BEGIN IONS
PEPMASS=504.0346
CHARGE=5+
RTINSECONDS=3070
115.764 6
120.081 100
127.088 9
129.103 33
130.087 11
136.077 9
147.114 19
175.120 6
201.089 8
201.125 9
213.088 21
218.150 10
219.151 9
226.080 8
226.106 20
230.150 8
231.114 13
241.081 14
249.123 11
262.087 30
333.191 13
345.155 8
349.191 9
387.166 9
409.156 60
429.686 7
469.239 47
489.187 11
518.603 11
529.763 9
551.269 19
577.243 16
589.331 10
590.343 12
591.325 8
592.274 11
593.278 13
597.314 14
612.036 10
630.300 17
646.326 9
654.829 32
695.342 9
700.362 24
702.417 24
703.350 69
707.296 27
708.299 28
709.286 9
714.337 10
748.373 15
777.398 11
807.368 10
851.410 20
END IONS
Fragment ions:
- 147.114: y1
- 218.150: y2
- 349.191: y3
- 714.337: y6
- 597.314: y10++
- 654.829: y11++
- 703.350: y12++
- 469.239: y12+++
- 262.087: b2
- 409.156: b3
- 577.243: b5
- 129.103: y1-H2O
- 130.087: y1-NH3
- 201.125: y2-NH3
- 345.155: b3-CH4SO
- 489.187: b4-NH3
- 201.089: internal-AE
- 213.088: internal-PD
- 230.150: internal-TK
- 120.081: imm. F
Peptide matches:
  M[Oxidation]NFPAEEEFPDLTKHNNHMAK: almost certain
PTMs: oxidation on M1 | Molecular formula: C109H162N30O35S2 | Species: Pogona vitticeps
Probably mixed in: KDVVFLVDGSDGTR (3+), giving y1 175.120, y3 333.191, b5 589.331, b6 702.417, y7 707.296

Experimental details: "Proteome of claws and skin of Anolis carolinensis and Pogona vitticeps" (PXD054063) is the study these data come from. Organisms in this study: Anolis carolinensis and Pogona vitticeps. The study tests whether genes linked to claws (hair keratin homologs and epidermal differentiation complex genes EDYM1 and EDCCs) are expressed as proteins in lizard claws. Claws or claw-bearing toes and skin of the green anole and bearded dragon were compared by shotgun proteomics. Recorded for this sample: material: back skin. Cleaved with trypsin. Fragmentation: HCD; instrument: Orbitrap Exploris 480.